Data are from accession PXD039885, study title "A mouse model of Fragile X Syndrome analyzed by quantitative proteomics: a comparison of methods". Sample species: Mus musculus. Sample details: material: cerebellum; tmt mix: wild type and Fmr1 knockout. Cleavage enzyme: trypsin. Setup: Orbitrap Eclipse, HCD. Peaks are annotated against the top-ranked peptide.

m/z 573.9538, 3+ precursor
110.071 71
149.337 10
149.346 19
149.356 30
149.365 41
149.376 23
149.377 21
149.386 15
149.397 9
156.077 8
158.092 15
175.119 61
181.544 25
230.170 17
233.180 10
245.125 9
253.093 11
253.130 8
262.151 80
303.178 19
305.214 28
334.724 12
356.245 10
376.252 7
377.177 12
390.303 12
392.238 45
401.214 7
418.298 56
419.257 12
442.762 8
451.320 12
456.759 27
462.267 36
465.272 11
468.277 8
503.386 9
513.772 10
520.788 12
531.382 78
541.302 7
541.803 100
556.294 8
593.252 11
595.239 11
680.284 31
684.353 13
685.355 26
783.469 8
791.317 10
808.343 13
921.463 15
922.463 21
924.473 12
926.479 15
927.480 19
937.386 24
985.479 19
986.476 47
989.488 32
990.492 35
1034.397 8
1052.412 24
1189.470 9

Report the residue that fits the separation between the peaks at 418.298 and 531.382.
Subtraction gives 113.084, which matches the residue mass of leucine or isoleucine (L/I) (113.084).

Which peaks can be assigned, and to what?
175.119 -> y(1) +R, 262.151 -> y(2) +S, 377.177 -> y(3) +D, 593.252 -> y(5) +TD, 680.284 -> y(6) +S, 808.343 -> y(7) +Q, 937.386 -> y(8) +E, 1052.412 -> y(9) +D, 1189.470 -> y(10) +H, 595.239 -> y(10)²⁺, 418.298 -> b(1) +[+304.2071]-L, 531.382 -> b(2) +L, 334.724 -> b(3)²⁺ +H, 783.469 -> b(4) +D, 392.238 -> b(4)²⁺, 456.759 -> b(5)²⁺ +E, 520.788 -> b(6)²⁺ +Q, 158.092 -> y(1)-NH3, 245.125 -> y(2)-NH3, 791.317 -> y(7)-NH3, 1034.397 -> y(9)-H2O, 390.303 -> a(1), 503.386 -> a(2), 253.093 -> HD internal, 110.071 -> Imm-H, 305.214 -> tag ion

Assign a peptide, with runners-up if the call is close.
[+304.2071]-LLHDEQSTDDSR (confidence 99%)